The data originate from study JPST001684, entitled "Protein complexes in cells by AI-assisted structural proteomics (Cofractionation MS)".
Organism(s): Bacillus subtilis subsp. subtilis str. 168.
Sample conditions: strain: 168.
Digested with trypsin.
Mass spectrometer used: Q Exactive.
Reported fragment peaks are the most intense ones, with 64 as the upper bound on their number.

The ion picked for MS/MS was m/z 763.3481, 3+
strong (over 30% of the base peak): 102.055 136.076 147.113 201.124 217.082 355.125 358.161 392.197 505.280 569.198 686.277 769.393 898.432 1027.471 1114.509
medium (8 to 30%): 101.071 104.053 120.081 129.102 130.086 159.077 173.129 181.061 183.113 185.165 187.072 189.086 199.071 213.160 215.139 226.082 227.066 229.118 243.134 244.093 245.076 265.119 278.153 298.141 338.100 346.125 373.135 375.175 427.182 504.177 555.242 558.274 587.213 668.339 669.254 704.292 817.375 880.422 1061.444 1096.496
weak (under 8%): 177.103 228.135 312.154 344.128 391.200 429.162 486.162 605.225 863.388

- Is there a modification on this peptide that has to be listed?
  No, there is none to report.

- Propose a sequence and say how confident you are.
  ENEMTVLEDISEETYLNMK (confidence 99%)

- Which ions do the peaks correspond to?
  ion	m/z
y1	147.113
y2	278.153
y3	392.197
y4	505.280
y5	668.339
y6	769.393
y7	898.432
y8	1027.471
y9	1114.509
b2	244.093
b3	373.135
b4	504.177
b5	605.225
b6	704.292
b7	817.375
b9	1061.444
y1-H2O	129.102
y1-NH3	130.086
y7-H2O	880.422
y9-H2O	1096.496
b2-H2O	226.082
b2-NH3	227.066
b3-H2O	355.125
b4-H2O	486.162
b5-H2O	587.213
b6-H2O	686.277
a1	102.055
internal-TV-CO	173.129
internal-TV-H2O	183.113
internal-VL-CO	185.165
internal-SE-CO	189.086
internal-SE-H2O	199.071
internal-TV	201.124
internal-VL	213.160
internal-LE-CO	215.139
internal-SE	217.082
internal-LN	228.135
internal-DI	229.118
internal-LE	243.134
internal-ED	245.076
internal-TY	265.119
internal-SEE	346.125
internal-LED	358.161
internal-YLN	391.200
imm M	104.053
imm Y	136.076